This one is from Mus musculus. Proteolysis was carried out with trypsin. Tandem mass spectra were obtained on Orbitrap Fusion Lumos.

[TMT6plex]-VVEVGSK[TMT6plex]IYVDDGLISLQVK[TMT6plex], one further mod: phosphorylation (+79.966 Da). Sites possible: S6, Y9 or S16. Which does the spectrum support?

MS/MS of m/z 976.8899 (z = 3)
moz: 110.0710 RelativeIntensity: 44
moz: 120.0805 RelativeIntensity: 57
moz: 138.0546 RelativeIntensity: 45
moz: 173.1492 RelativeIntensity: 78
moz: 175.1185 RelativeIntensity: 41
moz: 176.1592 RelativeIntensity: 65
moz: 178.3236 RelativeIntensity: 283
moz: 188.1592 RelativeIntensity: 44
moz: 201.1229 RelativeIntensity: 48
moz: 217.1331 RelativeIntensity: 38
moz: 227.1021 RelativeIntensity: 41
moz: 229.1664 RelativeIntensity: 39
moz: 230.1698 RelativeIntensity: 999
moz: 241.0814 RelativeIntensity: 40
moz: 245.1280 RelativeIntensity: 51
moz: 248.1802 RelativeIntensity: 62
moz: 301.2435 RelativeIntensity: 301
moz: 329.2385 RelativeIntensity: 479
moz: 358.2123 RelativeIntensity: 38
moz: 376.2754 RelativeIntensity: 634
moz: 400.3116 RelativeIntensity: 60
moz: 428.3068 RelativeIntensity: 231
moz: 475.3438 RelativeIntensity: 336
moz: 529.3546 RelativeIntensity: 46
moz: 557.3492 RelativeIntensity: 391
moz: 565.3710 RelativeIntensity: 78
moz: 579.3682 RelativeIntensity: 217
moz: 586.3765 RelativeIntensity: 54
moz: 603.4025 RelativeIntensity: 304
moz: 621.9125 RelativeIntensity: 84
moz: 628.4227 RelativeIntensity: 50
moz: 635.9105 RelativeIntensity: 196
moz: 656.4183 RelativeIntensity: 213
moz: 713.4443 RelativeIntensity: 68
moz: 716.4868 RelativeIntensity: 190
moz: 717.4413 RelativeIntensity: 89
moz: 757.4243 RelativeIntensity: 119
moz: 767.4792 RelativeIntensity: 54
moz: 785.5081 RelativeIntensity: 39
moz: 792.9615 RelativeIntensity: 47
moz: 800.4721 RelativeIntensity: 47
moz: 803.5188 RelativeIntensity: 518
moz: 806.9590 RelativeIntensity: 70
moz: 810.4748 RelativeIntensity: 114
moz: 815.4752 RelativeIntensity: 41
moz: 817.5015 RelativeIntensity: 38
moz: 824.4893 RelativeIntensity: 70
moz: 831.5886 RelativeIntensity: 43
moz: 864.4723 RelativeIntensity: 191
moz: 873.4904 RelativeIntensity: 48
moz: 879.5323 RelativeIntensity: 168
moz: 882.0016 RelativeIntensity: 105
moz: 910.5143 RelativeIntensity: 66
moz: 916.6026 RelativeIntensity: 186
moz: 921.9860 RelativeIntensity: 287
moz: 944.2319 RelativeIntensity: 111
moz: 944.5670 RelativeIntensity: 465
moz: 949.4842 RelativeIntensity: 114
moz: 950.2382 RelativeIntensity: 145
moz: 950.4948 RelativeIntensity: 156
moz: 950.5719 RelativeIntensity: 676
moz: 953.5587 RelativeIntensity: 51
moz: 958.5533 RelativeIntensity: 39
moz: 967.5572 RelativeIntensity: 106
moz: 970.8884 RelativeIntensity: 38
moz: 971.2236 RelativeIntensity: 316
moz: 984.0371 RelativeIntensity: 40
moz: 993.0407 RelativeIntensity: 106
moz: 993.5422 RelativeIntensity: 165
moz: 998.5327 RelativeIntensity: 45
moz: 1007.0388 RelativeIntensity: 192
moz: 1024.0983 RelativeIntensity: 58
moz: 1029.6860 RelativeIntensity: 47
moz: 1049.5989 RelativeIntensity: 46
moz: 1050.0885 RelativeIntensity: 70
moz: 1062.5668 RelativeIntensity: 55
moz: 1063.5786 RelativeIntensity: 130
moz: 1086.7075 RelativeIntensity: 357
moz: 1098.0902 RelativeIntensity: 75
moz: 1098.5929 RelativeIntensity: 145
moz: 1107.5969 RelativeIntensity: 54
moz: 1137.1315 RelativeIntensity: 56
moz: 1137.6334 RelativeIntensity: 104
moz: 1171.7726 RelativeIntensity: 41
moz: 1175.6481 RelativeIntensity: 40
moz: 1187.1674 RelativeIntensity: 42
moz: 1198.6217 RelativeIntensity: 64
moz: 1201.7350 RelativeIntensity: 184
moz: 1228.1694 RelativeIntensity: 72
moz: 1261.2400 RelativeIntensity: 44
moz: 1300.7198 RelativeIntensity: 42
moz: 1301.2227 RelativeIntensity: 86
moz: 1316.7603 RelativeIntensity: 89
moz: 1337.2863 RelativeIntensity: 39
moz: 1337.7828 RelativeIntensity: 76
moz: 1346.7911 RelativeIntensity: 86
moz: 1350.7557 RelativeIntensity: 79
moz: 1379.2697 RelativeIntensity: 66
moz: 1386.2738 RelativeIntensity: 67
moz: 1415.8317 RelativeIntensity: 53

With the modification at Y9, the peptide reads [TMT6plex]-VVEVGSK[TMT6plex]IY[Phospho]VDDGLISLQVK[TMT6plex]. The ion evidence from b7(2+) at 579.3682, b8(2+) at 635.9105 and b6 at 800.4721 matches a modified Y9 and not a modification on S6. Ion(s) y5 at 803.5188, b12(2+) at 921.9860 and y8 at 1086.7075: match for Y9, no match for S16.

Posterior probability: 99%
Peak identities: 230.1698 is intact tag, 376.2754 is y1, 803.5188 is y5, 329.2385 is b1, 557.3492 is b3, 1086.7075 is y8, 475.3438 is y2, 971.2236 is parent-NH3(3+), 603.4025 is y3, 301.2435 is a1, 921.9860 is b12(2+), 428.3068 is b2, 579.3682 is b7(2+), 656.4183 is b4, 635.9105 is b8(2+), 1007.0388 is b14(2+), 864.4723 is b11(2+), 716.4868 is y4, 916.6026 is y6, 1201.7350 is y9, 950.4948 is b13(2+), 1098.5929 is b16-NH3(2+), 1063.5786 is b15(2+), 757.4243 is b9(2+), 944.2319 is parent-H3PO4(3+), 1137.6334 is y16(2+) M+1, 1316.7603 is y10, 1301.2227 is y19(2+) M+1, 1098.0902 is b16-H2O(2+), 806.9590 is b10(2+), 713.4443 is b5, 400.3116 is a2, 1137.1315 is y16(2+), 586.3765 is y3-NH3, 1415.8317 is y11, 628.4227 is a4, 201.1229 is int(IS), 1029.6860 is y7, 800.4721 is b6, 529.3546 is a3, 998.5327 is b14-NH3(2+), 1300.7198 is y19(2+), 785.5081 is y5-H2O, 970.8884 is parent-H2O(3+)